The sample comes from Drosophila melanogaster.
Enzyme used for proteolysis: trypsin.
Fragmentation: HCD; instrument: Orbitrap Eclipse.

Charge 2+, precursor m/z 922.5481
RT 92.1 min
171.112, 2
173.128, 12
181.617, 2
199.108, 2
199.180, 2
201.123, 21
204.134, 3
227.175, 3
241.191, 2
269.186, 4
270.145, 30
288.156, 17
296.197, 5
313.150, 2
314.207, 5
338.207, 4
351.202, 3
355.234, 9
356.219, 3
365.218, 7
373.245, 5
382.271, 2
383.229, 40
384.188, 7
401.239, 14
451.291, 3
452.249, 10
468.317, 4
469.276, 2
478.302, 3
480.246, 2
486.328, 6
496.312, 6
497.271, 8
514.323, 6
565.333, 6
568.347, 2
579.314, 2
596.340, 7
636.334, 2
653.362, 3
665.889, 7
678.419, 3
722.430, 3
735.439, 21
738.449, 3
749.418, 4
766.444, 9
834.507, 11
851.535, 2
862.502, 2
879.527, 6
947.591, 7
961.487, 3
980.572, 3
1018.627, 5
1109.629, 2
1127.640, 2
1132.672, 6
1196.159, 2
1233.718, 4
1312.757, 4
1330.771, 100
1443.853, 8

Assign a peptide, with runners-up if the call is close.
SLSLLPTNALVGLITFGK
P(correct): 0.99

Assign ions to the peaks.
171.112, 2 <int. GL>
173.128, 12 <a2>
181.617, 2 <?>
199.108, 2 <int. PT>
199.180, 2 <int. LL-CO>
201.123, 21 <b2>
204.134, 3 <y2>
227.175, 3 <int. LL>
241.191, 2 <?>
269.186, 4 <?>
270.145, 30 <b3-H2O>
288.156, 17 <b3>
296.197, 5 <int. LSL-H2O>
313.150, 2 <int. PTN>
314.207, 5 <int. LSL>
338.207, 4 <?>
351.202, 3 <y3>
355.234, 9 <?>
356.219, 3 <?>
365.218, 7 <?>
373.245, 5 <a4>
382.271, 2 <?>
383.229, 40 <b4-H2O>
384.188, 7 <int. PTNA>
401.239, 14 <b4>
451.291, 3 <?>
452.249, 10 <y4>
468.317, 4 <?>
469.276, 2 <?>
478.302, 3 <?>
480.246, 2 <?>
486.328, 6 <a5>
496.312, 6 <b5-H2O>
497.271, 8 <int. PTNAL>
514.323, 6 <b5>
565.333, 6 <y5>
568.347, 2 <?>
579.314, 2 <?>
596.340, 7 <int. PTNALV>
636.334, 2 <?>
653.362, 3 <?>
665.889, 7 <y13²⁺>
678.419, 3 <y6>
722.430, 3 <y14²⁺>
735.439, 21 <y7>
738.449, 3 <?>
749.418, 4 <?>
766.444, 9 <?>
834.507, 11 <y8>
851.535, 2 <?>
862.502, 2 <?>
879.527, 6 <?>
947.591, 7 <y9>
961.487, 3 <?>
980.572, 3 <?>
1018.627, 5 <y10>
1109.629, 2 <?>
1127.640, 2 <?>
1132.672, 6 <y11>
1196.159, 2 <?>
1233.718, 4 <y12>
1312.757, 4 <y13-H2O>
1330.771, 100 <y13>
1443.853, 8 <y14>

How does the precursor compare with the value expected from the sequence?
The expected m/z is 922.5482, making the error -0.1 ppm.